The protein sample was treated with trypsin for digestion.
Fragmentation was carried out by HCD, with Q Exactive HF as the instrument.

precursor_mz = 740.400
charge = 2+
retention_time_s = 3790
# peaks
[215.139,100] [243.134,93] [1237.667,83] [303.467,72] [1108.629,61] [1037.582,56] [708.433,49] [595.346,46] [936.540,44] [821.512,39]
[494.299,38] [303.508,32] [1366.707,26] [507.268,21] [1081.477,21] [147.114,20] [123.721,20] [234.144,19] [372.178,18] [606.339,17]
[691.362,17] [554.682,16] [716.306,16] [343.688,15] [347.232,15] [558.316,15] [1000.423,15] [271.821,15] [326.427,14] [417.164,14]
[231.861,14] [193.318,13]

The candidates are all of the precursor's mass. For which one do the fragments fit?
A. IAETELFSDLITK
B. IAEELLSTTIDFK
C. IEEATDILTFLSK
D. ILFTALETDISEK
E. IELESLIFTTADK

Best fit: C
Per candidate, the matched b and y ions number 3 for A, 3 for B, 14 for C, 2 for D and 4 for E.

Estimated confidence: high
Fragment annotation: y_1 (147.114), a_2 (215.139), y_2 (234.144), b_2 (243.134), y_3 (347.232), b_3 (372.178), internal-EATD (417.164), y_4 (494.299), y_5 (595.346), y_6 (708.433), y_7 (821.512), y_8 (936.540), y_9 (1037.582), y_10 (1108.629), y_11 (1237.667), y_12 (1366.707)